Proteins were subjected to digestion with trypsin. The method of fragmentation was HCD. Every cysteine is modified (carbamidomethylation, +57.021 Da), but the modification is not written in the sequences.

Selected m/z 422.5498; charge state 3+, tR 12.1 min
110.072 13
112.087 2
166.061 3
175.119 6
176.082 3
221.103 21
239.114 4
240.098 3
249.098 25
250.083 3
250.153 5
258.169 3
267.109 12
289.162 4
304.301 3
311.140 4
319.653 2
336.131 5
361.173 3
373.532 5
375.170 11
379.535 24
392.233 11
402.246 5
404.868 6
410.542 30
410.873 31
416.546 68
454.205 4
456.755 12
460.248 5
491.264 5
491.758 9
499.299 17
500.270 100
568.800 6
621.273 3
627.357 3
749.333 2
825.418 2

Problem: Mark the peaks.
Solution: y1 +R (175.119), y2 +N (289.162), y3 +L (402.246), y4 +P (499.299), y4++ (250.153), y5 +Q (627.357), y6++ +R (392.233), y7++ +E (456.755), y8++ +S (500.270), y9++ +H (568.800), y9+++ (379.535), b2 +EH (267.109), y8-H2O++ (491.264), y8-NH3++ (491.758), b2-H2O (249.098), b3-H2O (336.131), b5-H2O (621.273), b5-H2O++ (311.140), b6-H2O (749.333), b6-H2O++ (375.170), a2 (239.114), precursor-H2O+++ (416.546), imm. H (110.072), imm. R-NH3 (112.087)

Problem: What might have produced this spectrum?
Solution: EHSERQPLNR
Probability correct: 0.99
Competing matches: none